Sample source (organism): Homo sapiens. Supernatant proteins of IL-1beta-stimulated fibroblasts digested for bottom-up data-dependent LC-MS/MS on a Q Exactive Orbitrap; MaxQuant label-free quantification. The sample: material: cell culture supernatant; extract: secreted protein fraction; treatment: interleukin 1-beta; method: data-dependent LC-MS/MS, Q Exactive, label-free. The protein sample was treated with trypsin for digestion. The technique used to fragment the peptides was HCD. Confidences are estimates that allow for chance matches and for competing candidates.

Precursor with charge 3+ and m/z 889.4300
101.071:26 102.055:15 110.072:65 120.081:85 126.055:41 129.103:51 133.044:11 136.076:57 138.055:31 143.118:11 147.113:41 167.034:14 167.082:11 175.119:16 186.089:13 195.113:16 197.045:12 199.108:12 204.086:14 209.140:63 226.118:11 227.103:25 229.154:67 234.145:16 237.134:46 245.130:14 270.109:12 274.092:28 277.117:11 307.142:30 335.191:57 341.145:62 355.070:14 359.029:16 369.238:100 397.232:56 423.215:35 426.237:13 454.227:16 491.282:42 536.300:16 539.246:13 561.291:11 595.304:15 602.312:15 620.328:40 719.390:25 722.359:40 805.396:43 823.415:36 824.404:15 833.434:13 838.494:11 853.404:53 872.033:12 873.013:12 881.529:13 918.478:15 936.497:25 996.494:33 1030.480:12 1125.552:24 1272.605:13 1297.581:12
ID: HVWLGETINAGSQ(deam)FEYNVEGVTSK
Certainty: leaning
Other candidates: HVWLGETIN(deam)AGSQFEYNVEGVTSK, doubtful; HVWLGETINAGSQFEYNVEGVTSK at M+1, doubtful
Protein's organism: Homo sapiens
Explained peaks (top candidate):
101.071 26 unknown
102.055 15 imm. E
110.072 65 imm. H
120.081 85 imm. F
126.055 41 unknown
129.103 51 y1-H2O+
133.044 11 unknown
136.076 57 imm. Y
138.055 31 unknown
143.118 11 unknown
147.113 41 y1+
167.034 14 unknown
167.082 11 unknown
175.119 16 unknown
186.089 13 int(NA)
195.113 16 unknown
197.045 12 unknown
199.108 12 unknown
204.086 14 unknown
209.140 63 a2+
226.118 11 unknown
227.103 25 unknown
229.154 67 unknown
234.145 16 y2+
237.134 46 b2+
245.130 14 unknown
270.109 12 unknown
274.092 28 unknown
277.117 11 int(Q(deam)F)
307.142 30 unknown
335.191 57 y3+
341.145 62 unknown
355.070 14 unknown
359.029 16 unknown
369.238 100 unknown
397.232 56 unknown
423.215 35 b3+
426.237 13 unknown
454.227 16 unknown
491.282 42 y5+
536.300 16 b4+
539.246 13 unknown
561.291 11 b10++
595.304 15 unknown
602.312 15 y6-H2O+
620.328 40 y6+
719.390 25 y7+
722.359 40 b6+
805.396 43 b7-H2O+
823.415 36 b7+
824.404 15 unknown
833.434 13 y8+
838.494 11 unknown
853.404 53 unknown
872.033 12 unknown
873.013 12 unknown
881.529 13 unknown
918.478 15 b8-H2O+
936.497 25 b8+
996.494 33 y9+
1030.480 12 unknown
1125.552 24 y10+
1272.605 13 y11+
1297.581 12 unknown